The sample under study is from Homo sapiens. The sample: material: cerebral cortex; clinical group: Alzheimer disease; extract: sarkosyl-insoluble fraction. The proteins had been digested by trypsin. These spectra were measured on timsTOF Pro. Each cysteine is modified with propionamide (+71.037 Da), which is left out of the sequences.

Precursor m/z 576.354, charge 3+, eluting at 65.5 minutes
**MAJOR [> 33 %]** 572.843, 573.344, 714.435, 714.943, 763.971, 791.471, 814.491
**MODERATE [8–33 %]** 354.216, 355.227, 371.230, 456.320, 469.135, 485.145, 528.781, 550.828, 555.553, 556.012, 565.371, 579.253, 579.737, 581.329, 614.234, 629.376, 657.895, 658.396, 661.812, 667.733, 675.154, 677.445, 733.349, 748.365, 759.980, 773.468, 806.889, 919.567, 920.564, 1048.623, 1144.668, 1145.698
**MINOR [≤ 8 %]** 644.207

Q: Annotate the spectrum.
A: y5 (581.329), y7 (791.471), y8 (919.567), y10 (1144.668), y10²⁺ (572.843), y11²⁺ (629.376), y12²⁺ (657.895), y13²⁺ (714.435), y14²⁺ (763.971), y15²⁺ (814.491), y7-H2O (773.468), b6-H2O (565.371), PQK internal (354.216), TVLG internal (371.230), y10²⁺ M+1 (573.344), y12²⁺ M+1 (658.396), y13²⁺ M+1 (714.943)

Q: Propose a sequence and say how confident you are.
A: VTVLGIPQKPIITGYK - firm, 99%

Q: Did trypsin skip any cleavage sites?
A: Zero.

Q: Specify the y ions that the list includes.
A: y5, y7, y8, y10, y11, y12, y13, y14 and y15.

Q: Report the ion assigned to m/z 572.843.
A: The peak at m/z 572.843 is the ion y10²⁺, which here means the last 10 residues (PQKPIITGYK), charge 2+.

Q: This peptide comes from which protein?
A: Cell adhesion molecule 3 (CADM3, Q8N126), residues 124 to 139.